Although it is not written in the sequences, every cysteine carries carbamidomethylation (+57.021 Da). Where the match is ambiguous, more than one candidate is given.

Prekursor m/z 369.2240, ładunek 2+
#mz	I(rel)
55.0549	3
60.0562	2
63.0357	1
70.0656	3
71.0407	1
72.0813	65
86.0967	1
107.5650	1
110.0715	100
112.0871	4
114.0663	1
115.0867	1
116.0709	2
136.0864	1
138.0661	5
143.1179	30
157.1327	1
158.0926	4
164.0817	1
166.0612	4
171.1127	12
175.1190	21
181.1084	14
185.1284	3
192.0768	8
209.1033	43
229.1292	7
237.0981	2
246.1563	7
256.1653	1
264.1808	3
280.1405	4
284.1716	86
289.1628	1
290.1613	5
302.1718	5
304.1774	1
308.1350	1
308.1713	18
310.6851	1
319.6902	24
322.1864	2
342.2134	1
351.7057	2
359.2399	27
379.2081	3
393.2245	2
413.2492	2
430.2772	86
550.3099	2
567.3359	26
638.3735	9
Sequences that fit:
* VAHALAR 99%
Modified residues: none
Theoretical neutral mass: 736.4344 Da
Residues the ladder does not order: none
Fragment annotation: 175.1190 is y1; 246.1563 is y2; 359.2399 is y3; 430.2772 is y4; 567.3359 is y5; 284.1716 is y5++; 638.3735 is y6; 319.6902 is y6++; 171.1127 is b2; 308.1713 is b3; 379.2081 is b4; 158.0926 is y1-NH3; 229.1292 is y2-NH3; 342.2134 is y3-NH3; 413.2492 is y4-NH3; 550.3099 is y5-NH3; 290.1613 is b3-H2O; 143.1179 is a2; 157.1327 is int AL-CO; 181.1084 is int AH-CO; 185.1284 is int AL; 209.1033 is int AH; 256.1653 is int ALA; 280.1405 is int AHA; 322.1864 is int HAL; 393.2245 is int AHAL; 72.0813 is V immonium; 86.0967 is L/I immonium; 110.0715 is H immonium; 112.0871 is R-NH3 immonium

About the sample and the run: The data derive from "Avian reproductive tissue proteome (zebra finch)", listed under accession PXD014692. Species sampled: Taeniopygia guttata. Sample conditions: run type: fraction series; extract: RIPA buffer protein extract, SDS-PAGE in-gel tryptic digest. Protein cleavage by trypsin. These are HCD spectra acquired on Q Exactive.